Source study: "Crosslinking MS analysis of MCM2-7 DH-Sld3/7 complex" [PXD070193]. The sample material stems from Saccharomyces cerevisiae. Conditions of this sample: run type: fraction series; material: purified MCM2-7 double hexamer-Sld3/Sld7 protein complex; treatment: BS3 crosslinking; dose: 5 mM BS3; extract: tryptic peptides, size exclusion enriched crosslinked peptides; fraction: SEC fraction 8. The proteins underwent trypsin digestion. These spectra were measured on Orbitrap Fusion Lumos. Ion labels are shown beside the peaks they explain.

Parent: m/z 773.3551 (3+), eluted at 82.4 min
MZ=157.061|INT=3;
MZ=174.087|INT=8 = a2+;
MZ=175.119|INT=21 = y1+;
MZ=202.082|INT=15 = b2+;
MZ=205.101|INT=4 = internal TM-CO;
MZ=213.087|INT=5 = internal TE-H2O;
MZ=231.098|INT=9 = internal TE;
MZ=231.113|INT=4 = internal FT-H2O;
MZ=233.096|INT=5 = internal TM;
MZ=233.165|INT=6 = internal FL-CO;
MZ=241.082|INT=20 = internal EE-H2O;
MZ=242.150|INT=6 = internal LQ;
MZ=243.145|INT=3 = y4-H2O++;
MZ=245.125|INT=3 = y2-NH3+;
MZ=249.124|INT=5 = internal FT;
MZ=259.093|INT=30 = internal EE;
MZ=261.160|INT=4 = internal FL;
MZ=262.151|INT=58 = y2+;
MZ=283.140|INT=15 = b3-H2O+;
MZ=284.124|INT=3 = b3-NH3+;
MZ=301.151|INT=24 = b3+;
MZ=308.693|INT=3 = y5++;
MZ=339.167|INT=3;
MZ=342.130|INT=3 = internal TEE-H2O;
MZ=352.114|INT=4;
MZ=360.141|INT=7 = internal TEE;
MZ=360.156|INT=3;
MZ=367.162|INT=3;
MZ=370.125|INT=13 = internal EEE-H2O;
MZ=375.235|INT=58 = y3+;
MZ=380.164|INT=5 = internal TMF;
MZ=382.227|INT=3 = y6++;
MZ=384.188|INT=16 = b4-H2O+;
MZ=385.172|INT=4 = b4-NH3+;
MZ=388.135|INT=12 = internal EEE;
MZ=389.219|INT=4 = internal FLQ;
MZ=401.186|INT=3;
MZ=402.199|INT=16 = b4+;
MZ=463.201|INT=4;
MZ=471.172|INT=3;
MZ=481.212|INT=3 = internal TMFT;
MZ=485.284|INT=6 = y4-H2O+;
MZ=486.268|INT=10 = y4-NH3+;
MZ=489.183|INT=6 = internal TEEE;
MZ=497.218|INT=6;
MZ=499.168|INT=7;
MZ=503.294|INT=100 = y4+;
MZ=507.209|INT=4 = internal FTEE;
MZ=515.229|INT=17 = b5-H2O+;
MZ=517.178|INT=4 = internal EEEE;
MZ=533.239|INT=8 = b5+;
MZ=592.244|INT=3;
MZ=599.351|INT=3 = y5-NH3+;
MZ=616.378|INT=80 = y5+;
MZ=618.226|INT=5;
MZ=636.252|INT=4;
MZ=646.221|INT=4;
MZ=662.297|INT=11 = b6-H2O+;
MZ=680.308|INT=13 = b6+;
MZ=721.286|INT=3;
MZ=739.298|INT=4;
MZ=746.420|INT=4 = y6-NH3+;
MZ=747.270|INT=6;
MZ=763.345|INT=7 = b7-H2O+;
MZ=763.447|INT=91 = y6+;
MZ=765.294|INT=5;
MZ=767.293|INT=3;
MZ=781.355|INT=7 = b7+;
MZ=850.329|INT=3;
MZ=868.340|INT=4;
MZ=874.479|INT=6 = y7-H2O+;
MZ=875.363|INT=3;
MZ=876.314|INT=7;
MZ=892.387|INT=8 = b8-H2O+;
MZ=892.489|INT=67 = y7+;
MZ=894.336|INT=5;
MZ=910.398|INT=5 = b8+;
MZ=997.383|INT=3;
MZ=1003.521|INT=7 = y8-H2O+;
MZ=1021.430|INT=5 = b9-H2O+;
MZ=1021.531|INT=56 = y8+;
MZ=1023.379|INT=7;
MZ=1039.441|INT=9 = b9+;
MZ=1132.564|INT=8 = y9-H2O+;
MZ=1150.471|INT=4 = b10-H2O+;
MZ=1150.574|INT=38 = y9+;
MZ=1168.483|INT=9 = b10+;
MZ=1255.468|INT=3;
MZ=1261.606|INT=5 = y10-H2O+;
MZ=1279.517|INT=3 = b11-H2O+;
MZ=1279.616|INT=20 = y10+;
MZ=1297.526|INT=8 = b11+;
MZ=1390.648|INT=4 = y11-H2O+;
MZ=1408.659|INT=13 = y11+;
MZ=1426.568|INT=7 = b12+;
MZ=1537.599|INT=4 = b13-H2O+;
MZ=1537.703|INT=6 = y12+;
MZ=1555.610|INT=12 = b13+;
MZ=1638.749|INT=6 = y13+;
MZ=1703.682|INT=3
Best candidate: NSVTMFTEEEEEEFLQLSR
Assignment confidence: very strong, 98%
Next best: none
PTMs: none
Molecular formula: C99H152N24O38S
Calculated monoisotopic mass: 2317.0420 Da
Share of listed intensity explained: 90%
Bonds covered: 17 of 18
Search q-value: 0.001
Protein: Minichromosome maintenance protein 5 (MCM5, P29496)
Species: Saccharomyces cerevisiae
Neutral mass: 2317.043 Da
Termini: one end was not made by the enzyme